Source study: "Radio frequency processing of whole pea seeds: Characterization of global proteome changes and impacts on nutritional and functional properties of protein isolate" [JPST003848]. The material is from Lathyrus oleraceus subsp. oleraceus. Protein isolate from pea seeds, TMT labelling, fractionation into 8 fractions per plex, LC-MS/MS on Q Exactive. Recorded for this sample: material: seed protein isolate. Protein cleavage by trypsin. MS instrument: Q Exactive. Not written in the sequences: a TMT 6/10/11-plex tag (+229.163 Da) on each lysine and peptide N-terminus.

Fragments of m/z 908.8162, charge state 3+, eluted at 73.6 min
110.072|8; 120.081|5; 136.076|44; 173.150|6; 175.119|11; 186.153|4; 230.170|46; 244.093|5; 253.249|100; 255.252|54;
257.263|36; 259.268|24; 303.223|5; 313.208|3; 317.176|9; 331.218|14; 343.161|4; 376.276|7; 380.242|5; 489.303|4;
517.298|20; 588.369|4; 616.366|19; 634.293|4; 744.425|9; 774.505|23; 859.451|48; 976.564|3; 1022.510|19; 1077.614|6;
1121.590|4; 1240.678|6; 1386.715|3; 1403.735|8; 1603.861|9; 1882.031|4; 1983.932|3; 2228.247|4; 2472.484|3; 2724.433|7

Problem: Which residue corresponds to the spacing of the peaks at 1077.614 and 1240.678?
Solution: The spacing of 163.064 matches tyrosine (Y), whose residue mass is 163.063.

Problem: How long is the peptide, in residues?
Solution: It contains 18 residues.

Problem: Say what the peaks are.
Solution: 175.119 = y1+ +R; 774.505 = y4+ +EKL; 976.564 = y6+ +SD; 1077.614 = y7+ +T; 1240.678 = y8+ +Y; 1403.735 = y9+ +Y; 1603.861 = y11+ +SL; 331.218 = b1+ +T; 517.298 = b2+ +W; 616.366 = b3+ +V; 744.425 = b4+ +Q; 859.451 = b5+ +D; 1022.510 = b6+ +Y; 1121.590 = b7+ +V; 1386.715 = y9-NH3+; 303.223 = a1+; 489.303 = a2+; 588.369 = a3+; 2724.433 = precursor+; 244.093 = int QD; 343.161 = int VQD; 136.076 = immonium Y; 230.170 = intact tag

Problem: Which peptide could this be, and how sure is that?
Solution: TWVQDYVSLYYTSDEKLR [very strong, 99%]

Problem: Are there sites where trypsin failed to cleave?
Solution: 1 in total, after K16.

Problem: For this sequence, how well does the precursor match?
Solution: The error is +2.0 ppm relative to the theoretical m/z of 908.8144.